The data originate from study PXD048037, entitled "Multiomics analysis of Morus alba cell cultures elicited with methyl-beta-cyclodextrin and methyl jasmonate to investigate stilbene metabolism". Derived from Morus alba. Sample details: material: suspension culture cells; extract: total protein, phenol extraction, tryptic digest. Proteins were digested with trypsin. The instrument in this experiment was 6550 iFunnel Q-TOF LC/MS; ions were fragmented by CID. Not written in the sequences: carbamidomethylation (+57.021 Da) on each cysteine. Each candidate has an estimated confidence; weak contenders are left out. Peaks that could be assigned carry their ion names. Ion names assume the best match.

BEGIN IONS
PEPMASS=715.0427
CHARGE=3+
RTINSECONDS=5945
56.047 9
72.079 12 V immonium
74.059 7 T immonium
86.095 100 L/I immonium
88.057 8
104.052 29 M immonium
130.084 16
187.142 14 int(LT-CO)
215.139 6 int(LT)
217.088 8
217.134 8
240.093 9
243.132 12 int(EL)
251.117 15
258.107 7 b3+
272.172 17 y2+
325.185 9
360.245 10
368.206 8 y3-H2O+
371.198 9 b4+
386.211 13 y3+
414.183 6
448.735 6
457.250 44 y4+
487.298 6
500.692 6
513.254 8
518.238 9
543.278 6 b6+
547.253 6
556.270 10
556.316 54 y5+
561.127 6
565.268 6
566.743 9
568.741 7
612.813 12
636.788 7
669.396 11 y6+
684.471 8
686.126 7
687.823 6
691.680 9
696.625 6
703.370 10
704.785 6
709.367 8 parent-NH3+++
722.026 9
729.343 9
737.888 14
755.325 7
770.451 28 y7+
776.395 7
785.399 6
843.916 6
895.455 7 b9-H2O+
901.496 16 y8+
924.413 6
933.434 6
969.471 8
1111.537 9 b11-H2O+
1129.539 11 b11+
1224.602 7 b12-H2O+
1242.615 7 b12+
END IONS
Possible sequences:
* AGELTAQELDTLMTIVANPR (confidence 99%)
Mods: none | Chemical formula: C91H155N25O32S | Precursor mass error: +3.4 ppm | Intensity explained: 58% | Backbone bonds with an ion: 11 of 19 | Protein: 40S ribosomal protein S18 (L484_004459, W9QUI9) | Location: 56-75